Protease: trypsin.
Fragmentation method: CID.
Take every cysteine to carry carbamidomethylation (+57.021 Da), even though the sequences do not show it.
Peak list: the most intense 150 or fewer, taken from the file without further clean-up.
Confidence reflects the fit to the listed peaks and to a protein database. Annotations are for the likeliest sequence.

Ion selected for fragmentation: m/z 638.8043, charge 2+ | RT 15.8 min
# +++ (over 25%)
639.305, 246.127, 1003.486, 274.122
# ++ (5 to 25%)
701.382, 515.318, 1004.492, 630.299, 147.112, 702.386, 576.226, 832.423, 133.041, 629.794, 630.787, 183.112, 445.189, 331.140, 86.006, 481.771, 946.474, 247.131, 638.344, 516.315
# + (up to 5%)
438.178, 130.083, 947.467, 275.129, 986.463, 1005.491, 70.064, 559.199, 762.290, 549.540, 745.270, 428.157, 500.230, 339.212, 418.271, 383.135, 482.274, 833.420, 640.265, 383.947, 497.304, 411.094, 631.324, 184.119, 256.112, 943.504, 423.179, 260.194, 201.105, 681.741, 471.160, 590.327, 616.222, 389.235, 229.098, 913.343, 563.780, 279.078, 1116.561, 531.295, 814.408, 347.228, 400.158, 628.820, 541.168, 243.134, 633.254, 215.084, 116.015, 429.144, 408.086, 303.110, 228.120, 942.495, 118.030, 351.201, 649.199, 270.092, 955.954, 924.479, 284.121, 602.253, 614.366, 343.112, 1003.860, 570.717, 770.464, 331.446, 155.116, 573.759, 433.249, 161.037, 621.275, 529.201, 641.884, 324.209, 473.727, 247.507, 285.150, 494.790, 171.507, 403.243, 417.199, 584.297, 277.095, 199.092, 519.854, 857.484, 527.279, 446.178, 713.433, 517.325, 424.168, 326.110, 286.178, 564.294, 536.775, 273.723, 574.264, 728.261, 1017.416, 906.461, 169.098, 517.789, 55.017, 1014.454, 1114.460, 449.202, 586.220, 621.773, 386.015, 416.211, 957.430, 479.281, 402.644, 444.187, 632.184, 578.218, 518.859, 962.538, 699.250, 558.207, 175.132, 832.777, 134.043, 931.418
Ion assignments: y1+ +K (147.112) | y2+ +L (260.194) | y3+ +S (347.228) | y4+ +A (418.271) | y5+ +P (515.318) | y7+ +GE (701.382) | y7++ (351.201) | y8+ +M (832.423) | y9+ +N (946.474) | y9++ (473.727) | y10+ +G (1003.486) | y11+ +I (1116.561) | b2+ +CI (274.122) | b3+ +G (331.140) | b4+ +N (445.189) | b5+ +M (576.226) | b6+ +G (633.254) | b7+ +E (762.290) | b10+ +PAS (1017.416) | y5-H2O+ (497.304) | y8-H2O+ (814.408) | y10-NH3+ (986.463) | b2-H2O+ (256.112) | b4-NH3+ (428.157) | b5-H2O+ (558.207) | b5-NH3+ (559.199) | b6-NH3+ (616.222) | b7-NH3+ (745.270) | b9-NH3+ (913.343) | a1+ (133.041) | a2+ (246.127) | parent-H2O++ (629.794) | parent-NH3++ (630.299) | int. PA (169.098) | int. GNM (303.110) | immonium P (70.064) | a1+ M+1 (134.043) | a2+ M+1 (247.131) | y7+ M+1 (702.386) | y8+ M+1 (833.420) | y10+ M+1 (1004.492) | y10+ M+2 (1005.491)
Sequence: CIGNMGEPASLK (confidence 99%)
PTMs: only the fixed ones
Mass error: -0.9 ppm
Explained intensity: 53%
Bond coverage: 11 of 11
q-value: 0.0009
Residues whose order the peaks leave open: none